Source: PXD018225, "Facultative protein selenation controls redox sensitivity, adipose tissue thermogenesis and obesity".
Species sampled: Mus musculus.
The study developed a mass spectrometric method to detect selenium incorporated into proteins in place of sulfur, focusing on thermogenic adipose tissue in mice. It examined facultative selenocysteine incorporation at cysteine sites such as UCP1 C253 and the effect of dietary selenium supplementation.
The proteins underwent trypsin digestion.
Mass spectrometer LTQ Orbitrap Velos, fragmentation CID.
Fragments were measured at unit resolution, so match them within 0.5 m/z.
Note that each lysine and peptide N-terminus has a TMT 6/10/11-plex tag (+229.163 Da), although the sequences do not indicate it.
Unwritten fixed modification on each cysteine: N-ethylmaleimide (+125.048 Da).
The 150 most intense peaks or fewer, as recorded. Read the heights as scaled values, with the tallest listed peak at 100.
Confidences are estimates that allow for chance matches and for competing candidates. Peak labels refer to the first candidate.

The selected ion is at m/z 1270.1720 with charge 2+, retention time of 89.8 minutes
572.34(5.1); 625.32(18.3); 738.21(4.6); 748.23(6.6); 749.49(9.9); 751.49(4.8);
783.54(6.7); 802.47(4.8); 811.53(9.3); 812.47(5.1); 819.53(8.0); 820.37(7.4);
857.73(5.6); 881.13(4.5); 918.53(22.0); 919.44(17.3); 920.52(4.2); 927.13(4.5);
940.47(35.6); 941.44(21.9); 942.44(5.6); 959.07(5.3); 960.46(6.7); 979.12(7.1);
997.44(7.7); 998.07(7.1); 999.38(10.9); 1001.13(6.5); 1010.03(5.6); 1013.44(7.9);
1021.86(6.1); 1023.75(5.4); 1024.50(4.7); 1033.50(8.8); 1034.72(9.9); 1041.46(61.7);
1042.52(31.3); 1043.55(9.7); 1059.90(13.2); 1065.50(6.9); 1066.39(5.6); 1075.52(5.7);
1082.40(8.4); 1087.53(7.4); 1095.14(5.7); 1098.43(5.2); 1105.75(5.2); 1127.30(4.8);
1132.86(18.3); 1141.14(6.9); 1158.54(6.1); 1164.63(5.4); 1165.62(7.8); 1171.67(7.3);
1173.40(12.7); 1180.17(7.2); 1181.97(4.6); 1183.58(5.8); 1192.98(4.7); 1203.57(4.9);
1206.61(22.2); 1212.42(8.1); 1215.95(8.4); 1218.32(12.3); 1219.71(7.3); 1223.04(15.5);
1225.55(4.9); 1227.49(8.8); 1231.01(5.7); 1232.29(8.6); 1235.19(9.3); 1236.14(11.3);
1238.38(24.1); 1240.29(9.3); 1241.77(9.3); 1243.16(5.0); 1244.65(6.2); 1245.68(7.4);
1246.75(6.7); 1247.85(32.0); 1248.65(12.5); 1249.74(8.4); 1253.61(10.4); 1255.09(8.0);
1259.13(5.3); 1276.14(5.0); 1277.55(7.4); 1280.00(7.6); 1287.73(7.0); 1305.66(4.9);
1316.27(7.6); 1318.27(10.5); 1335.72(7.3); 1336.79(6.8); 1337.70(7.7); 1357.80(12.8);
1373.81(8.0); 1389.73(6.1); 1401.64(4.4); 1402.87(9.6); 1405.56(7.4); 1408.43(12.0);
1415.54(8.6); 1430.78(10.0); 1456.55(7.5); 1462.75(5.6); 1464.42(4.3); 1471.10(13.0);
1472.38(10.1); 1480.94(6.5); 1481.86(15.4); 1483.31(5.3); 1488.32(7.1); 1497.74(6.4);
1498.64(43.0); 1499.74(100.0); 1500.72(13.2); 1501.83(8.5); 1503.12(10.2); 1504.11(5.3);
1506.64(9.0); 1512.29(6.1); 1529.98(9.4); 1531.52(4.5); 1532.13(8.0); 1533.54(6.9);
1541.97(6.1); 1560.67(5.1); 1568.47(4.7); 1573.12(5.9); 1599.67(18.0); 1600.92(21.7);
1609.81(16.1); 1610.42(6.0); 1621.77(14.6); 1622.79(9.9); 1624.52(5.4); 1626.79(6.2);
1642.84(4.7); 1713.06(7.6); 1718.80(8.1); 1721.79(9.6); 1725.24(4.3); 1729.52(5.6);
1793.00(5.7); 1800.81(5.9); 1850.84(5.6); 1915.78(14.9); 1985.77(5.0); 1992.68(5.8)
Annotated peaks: 748.23: y(4), 819.53: y(5) +A, 918.53: y(6) +V, 1033.50: y(7) +D, 1203.57: y(9) +AV, 1401.64: y(11) +PT, 1498.64: y(12) +P, 1599.67: y(13) +T, 625.32: b(5), 811.53: b(6) +W, 940.47: b(7) +E, 1041.46: b(8) +T, 1506.64: b(13), 1621.77: b(14) +D, 1389.73: b(12)-H2O, 783.54: a(6), 1013.44: a(8), 812.47: b(6) iso1, 941.44: b(7) iso1, 1042.52: b(8) iso1, 1622.79: b(14) iso1
Top candidate: GPGLAWETPPTAVDVASGCK
How sure: very high, 99%
Alternative assignments: nothing close
Intensity explained: 24%
Protein match: Transforming, acidic coiled-coil containing protein 1 (Tacc1, A0A1B0GSC1)
Order taken from the database: G1-A5, P10-T11, A12-V13, S17-K20